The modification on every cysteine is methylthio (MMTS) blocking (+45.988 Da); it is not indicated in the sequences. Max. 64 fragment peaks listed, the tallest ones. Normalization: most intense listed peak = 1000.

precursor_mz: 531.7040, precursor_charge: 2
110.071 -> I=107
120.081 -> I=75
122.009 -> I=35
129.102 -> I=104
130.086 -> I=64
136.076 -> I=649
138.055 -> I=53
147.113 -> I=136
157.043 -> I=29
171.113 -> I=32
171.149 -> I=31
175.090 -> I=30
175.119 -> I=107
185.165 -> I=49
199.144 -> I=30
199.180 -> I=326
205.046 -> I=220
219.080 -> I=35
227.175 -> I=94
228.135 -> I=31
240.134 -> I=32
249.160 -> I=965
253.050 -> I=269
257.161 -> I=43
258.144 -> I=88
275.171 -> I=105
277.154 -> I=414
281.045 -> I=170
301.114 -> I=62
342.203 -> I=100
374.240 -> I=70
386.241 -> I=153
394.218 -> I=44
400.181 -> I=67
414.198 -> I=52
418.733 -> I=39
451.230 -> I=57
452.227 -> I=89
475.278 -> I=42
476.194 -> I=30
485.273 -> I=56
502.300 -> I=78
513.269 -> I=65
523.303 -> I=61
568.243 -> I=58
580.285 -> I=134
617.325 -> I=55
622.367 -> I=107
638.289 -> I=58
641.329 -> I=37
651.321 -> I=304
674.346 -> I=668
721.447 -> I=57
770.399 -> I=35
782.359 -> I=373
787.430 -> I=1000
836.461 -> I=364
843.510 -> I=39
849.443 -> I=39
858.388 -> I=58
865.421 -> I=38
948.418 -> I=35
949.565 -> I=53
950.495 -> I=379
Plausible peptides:
- CMMAQYNR (high, 99%)
Share of listed intensity explained: 23%
Backbone bonds with an ion: 5 of 7
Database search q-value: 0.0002
Taxon: Rattus norvegicus
Order taken from the database: C1-M2, Y6-N7
Matched peaks: 122.009 a1 | 136.076 Y immonium | 175.119 y1 | 253.050 a2 | 281.045 b2 | 452.227 y3 | 580.285 y4 | 651.321 y5 | 782.359 y6
Likely also present: IYIGDQVQK, 2+, precursor 532.29. Ions: 147.113 y1 | 275.171 y2 | 277.154 b2 | 374.240 y3 | 502.300 y4 | 617.325 y5 | 674.346 y6 | 787.430 y7 | 950.495 y8

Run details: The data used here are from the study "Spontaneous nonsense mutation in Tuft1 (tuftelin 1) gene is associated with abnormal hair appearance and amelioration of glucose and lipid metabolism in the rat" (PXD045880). Source species: Rattus norvegicus. Recorded for this sample: strain: BXH6 recombinant inbred; material: liver; genotype: Tuft1 nonsense mutant. Protease used: trypsin. MS2 spectra: HCD, acquired on Orbitrap Exploris 480.